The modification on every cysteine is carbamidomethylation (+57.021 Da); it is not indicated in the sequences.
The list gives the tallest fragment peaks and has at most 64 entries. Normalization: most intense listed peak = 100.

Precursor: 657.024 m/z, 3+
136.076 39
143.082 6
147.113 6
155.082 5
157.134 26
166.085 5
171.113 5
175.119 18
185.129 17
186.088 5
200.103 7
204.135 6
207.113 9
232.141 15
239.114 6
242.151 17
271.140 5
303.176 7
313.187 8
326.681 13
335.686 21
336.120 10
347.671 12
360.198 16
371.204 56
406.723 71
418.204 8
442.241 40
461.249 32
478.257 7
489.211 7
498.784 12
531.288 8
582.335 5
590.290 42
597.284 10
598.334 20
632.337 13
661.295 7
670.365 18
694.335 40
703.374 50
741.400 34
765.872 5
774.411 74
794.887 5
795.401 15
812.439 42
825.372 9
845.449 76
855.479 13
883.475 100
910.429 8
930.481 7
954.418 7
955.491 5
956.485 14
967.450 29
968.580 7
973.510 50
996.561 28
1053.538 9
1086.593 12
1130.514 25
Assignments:
y1 175.12
y3 303.18
y4 360.20
y5 461.25
y6 590.29
y7 703.37
y8 774.41
y9 845.45
y10 973.51
y11 1086.59
b7 670.37
b7^2 335.69
b8 741.40
b8^2 371.20
b9 812.44
b9^2 406.72
b10 883.48
b10^2 442.24
b11 996.56
b11^2 498.78
b13^2 598.33
y10-H2O 955.49
y10-NH3 956.49
y10-H2O^2 478.26
b7-H2O^2 326.68
a10 855.48
int(AA) 143.08
int(AL-CO) 157.13
int(AL) 185.13
int(GGA) 186.09
int(AQ) 200.10
int(LQ) 242.15
int(AQA) 271.14
int(ALQ) 313.19
Putative peptide: RAQAATAAAALQAAIETGGAR (very strong)
Elemental formula: C81H141N29O28
Explained intensity: 74%
Cleavages seen: 13 of 20
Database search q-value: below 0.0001
Residues the ladder does not order: R1-A7, G19-A20

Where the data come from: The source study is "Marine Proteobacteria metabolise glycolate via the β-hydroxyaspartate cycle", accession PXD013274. organism=Paracoccus denitrificans PD1222. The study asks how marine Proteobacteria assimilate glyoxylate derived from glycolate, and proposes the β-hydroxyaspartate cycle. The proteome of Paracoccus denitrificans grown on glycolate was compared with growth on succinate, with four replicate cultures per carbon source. Experimental condition: strain: PD1222; material: cells; time: mid-exponential phase; extract: SDS lysate, tryptic peptides (SP3). Protease used: trypsin. Instrument used: Q Exactive.